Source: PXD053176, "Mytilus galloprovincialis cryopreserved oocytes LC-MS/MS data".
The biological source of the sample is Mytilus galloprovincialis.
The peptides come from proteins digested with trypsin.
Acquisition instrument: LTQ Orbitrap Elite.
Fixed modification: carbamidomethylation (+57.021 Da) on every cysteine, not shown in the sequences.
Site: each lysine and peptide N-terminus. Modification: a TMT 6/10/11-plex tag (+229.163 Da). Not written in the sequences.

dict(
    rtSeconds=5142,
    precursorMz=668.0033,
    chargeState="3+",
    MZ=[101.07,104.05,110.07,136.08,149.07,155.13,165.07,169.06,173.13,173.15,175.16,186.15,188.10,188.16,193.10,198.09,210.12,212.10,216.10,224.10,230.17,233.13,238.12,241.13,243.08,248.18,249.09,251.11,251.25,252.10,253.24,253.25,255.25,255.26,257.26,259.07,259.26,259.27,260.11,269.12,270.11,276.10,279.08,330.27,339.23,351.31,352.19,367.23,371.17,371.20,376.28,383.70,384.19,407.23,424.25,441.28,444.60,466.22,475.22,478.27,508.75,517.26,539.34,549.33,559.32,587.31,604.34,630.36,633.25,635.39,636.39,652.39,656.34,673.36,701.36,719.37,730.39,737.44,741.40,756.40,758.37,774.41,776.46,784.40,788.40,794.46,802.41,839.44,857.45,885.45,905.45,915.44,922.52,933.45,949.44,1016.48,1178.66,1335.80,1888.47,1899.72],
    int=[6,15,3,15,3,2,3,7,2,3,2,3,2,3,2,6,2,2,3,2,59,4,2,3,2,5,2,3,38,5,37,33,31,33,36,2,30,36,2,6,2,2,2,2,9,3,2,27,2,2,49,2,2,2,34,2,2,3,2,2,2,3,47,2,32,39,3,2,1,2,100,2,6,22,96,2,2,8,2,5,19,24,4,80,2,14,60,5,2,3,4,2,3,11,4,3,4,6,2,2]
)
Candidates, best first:
1. HGYNTMM(+15.99)QGTPYK [70%]
2. HGYNTM(+15.99)MQGTPYK [30%]
Neutral mass: 2000.988 Da
Identified fragments for the leading candidate:
imm Q 101.07
imm M 104.05
imm H 110.07
imm Y 136.08
int NT-CO 188.10
int NT-H2O 198.09
int NT 216.10
whole tag 230.17
int M(+15.99)Q 276.10
int MM(+15.99) 279.08
a1 339.23
b1 367.23
y1 376.28
int QGTP 384.19
b2 424.25
y2 539.34
a3 559.32
b3 587.31
y3 636.39
a4 673.36
b4 701.36
y4 737.44
a5 774.41
y5-H2O 776.46
b5-H2O 784.40
y5 794.46
b5 802.41
a6 905.45
b6-H2O 915.44
y6 922.52
b6 933.45
b7-CH4SO 1016.48